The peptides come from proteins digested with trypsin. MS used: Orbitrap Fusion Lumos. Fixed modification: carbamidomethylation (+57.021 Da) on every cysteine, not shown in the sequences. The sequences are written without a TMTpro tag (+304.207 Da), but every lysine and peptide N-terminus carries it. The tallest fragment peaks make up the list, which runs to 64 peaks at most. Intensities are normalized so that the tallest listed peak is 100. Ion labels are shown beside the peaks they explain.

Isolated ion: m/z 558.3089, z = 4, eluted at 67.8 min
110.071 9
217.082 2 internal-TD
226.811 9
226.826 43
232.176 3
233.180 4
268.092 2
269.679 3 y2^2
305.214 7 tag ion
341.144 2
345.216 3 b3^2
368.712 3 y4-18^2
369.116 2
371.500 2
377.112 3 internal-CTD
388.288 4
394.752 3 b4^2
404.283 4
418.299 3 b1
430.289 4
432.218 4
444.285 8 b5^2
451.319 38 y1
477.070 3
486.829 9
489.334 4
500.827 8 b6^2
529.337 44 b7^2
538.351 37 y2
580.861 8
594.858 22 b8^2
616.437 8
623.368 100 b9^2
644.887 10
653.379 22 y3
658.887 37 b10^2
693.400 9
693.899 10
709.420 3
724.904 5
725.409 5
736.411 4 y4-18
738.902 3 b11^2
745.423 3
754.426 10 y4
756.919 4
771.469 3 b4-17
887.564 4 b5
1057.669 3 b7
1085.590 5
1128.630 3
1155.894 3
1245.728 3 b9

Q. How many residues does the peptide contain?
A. Number of residues: 15.

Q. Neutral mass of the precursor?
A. 2229.206 Da, obtained as 4 × (m/z − 1.00728).

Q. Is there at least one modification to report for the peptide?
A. No, none to report.

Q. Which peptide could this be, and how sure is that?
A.
1) LRDVVIGMGACTDSK	confident, 99%

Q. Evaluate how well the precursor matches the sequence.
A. The theoretical m/z is 558.3099, which gives an error of -1.9 ppm.

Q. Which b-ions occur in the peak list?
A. b1, b3, b4, b5, b6, b7, b8, b9, b10 and b11.

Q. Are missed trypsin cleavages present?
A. Uncut after R2; total 1.

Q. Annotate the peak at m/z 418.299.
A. Ion: b1. m/z: 418.299. Corresponds to the first residue (L), charge 1+.